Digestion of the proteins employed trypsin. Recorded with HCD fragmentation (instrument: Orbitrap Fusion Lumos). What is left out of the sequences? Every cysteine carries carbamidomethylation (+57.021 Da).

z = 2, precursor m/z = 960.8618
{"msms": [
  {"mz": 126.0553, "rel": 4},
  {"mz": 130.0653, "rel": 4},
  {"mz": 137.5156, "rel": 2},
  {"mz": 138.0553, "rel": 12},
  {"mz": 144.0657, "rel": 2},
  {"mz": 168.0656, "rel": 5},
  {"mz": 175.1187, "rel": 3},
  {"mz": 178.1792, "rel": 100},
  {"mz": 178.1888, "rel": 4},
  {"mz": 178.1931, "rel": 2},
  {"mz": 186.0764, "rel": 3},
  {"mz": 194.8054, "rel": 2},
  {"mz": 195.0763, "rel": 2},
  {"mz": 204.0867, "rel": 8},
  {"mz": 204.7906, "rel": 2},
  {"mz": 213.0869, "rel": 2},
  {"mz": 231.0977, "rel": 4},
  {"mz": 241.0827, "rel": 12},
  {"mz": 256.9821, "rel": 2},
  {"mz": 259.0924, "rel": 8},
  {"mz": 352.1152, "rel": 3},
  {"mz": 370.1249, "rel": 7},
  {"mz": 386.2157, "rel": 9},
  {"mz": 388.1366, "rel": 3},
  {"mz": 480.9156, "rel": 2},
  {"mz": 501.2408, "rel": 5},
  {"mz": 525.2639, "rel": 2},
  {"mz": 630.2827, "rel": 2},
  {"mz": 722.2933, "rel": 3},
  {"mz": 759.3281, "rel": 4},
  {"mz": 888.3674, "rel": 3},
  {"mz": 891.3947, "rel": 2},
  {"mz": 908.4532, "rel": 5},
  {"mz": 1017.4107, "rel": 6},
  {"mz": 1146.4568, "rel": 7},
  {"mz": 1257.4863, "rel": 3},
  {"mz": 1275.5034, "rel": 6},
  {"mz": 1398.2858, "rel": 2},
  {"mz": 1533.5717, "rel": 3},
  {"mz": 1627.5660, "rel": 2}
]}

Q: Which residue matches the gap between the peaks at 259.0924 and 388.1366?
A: Peak-to-peak difference 129.0442; matches glutamate (E), residue mass 129.0426.

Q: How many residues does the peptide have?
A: Length: 16 residues.

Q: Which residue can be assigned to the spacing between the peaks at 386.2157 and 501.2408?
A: The gap amounts to 115.0251; the matching residue is aspartate (D) at residue mass 115.0269.

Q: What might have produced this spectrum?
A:
- EEEEEEEEEEEDGGPR (99%)

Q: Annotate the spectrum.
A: 175.1187 is y1 +R, 386.2157 is y4 +GGP, 501.2408 is y5 +D, 630.2827 is y6 +E, 759.3281 is y7 +E, 888.3674 is y8 +E, 1017.4107 is y9 +E, 1146.4568 is y10 +E, 1275.5034 is y11 +E, 1533.5717 is y13 +EE, 259.0924 is b2 +EE, 388.1366 is b3 +E, 1257.4863 is y11-H2O, 241.0827 is b2-H2O, 370.1249 is b3-H2O, 231.0977 is a2